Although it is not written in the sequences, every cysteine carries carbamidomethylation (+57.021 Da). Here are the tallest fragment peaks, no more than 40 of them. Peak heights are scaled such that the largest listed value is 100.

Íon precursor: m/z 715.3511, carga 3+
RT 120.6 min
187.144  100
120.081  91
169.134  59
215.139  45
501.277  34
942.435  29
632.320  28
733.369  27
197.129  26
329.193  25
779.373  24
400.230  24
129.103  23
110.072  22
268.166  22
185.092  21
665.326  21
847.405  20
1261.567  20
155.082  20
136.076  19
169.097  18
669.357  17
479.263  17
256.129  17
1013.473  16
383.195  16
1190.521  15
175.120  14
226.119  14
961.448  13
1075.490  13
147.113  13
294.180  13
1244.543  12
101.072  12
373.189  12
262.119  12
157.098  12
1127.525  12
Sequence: TLTTAAGAPVADNNNTMTAGPR
Confidence: 99%
Calculated mass: 2143.0328 Da
Error: -0.6 ppm
Share of listed intensity explained: 56%
Peaks accounted for: 155.082 -> internal GP, 169.097 -> internal AP, 175.120 -> y1, 187.144 -> a2, 197.129 -> b2-H2O, 215.139 -> b2, 226.119 -> internal GAP, 268.166 -> internal APV, 329.193 -> y3, 383.195 -> internal PVAD, 400.230 -> y4, 501.277 -> y5, 632.320 -> y6, 669.357 -> b8-H2O, 733.369 -> y7, 847.405 -> y8, 961.448 -> y9, 1013.473 -> y21-NH3(2+), 1075.490 -> y10, 1190.521 -> y11, 1244.543 -> y12-NH3, 1261.567 -> y12

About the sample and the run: The sample originates from Bordetella bronchiseptica. Experimental condition: material: cells; medium: Stainer-Scholte medium. Protease: trypsin. Instrument = Q Exactive.